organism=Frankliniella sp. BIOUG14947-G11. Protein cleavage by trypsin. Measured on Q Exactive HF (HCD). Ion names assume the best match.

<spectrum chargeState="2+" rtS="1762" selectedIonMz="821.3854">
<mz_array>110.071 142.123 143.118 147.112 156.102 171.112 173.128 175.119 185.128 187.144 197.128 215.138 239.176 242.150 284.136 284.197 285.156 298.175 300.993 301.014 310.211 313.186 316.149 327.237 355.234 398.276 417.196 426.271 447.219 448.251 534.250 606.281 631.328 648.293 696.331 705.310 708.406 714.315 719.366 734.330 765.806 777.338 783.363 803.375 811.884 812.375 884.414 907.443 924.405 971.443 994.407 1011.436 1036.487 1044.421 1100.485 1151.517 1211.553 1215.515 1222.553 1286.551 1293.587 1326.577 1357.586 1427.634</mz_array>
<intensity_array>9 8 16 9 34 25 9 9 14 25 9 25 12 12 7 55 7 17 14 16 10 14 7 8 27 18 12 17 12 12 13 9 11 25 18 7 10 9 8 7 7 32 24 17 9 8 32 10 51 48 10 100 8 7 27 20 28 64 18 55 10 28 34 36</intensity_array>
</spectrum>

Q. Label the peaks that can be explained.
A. y1+ (147.112), y4+ (447.219), y5+ (534.250), y6+ (648.293), y7+ (777.338), y8+ (924.405), y9+ (1011.436), y10+ (1211.553), y10++ (606.281), y11+ (1326.577), y12+ (1427.634), y12++ (714.315), b2+ (215.138), b5+ (631.328), y9-NH3+ (994.407), y12-H2O++ (705.310), b2-H2O+ (197.128), b3-H2O+ (298.175), a2+ (187.144), prec-H2O++ (812.375), int(TDK[Lactyl]) (417.196)

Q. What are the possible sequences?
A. LTTDK[Lactyl]SFENSGNEK [probable]

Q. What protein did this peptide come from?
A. Pyruvate kinase (LOC113205339, A0A6J1S674, Frankliniella occidentalis), residues 184 to 197.